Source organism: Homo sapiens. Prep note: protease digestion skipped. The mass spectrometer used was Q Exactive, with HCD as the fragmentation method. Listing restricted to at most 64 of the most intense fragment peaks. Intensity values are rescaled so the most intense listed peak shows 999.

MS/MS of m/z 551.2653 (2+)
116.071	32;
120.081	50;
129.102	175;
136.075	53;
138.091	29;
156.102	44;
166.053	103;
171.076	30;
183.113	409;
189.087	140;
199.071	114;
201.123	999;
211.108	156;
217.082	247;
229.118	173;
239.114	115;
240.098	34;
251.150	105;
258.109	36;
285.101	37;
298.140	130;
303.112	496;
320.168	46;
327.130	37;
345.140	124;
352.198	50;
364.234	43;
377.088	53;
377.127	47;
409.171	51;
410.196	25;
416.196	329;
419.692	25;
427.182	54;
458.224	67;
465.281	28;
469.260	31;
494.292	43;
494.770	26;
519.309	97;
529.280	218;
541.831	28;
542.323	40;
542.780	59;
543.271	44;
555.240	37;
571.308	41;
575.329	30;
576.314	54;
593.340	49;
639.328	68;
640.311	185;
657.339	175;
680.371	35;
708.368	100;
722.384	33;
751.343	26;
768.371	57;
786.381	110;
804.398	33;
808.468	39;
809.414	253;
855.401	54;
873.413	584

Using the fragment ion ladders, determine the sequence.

Taking the precursor at m/z 551.2653 with its charge of 2+, we get a neutral mass of 1100.516 Da.

y series, C-terminal end first, starting from the mass of water plus a proton (19.018):
y1 166.053: +147.035 = M(+15.99)
y2 303.112: +137.059 = H
y3 416.196: +113.084 = L/I
y4 529.280: +113.084 = L/I
y5 657.339: +128.059 = Q
y6 786.381: +129.042 = E
y7 873.413: +87.032 = S
From the final y ion to the full peptide (MH+): 228.11 = a gap that fits D + L/I, or E + V, or M + P (order open)

Partial sequence: [gap 228.11]SEQLLHM[+15.9949]. Mass does not tell L from I, so L stands for either.

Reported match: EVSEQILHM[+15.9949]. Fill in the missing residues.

The gap of 228.11 is EV, calculated 228.111.
The whole peptide comes to 1100.517 Da, against 1100.516 measured.

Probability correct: 0.99
Fragment assignments: y1 (166.053); y2 (303.112); y3 (416.196); y4 (529.280); y5 (657.339); y6 (786.381); y7 (873.413); b2 (229.118); y2-CH4SO (239.114); y2-H2O (285.101); y3-CH4SO (352.198); y4-CH4SO (465.281); y5-CH4SO (593.340); y5-NH3 (640.311); y6-CH4SO (722.384); y6-H2O (768.371); y7-CH4SO (809.414); y7-H2O (855.401); b2-H2O (211.108); b3-H2O (298.140); b4-H2O (427.182); b5-H2O (555.240); a2 (201.123); int SE-CO (189.087); int SE-H2O (199.071); int SE (217.082); int EQ-H2O (240.098); int LH (251.150); int EQ (258.109); int SEQ-H2O (327.130); int SEQ (345.140); int ILH (364.234); int SEQI (458.224)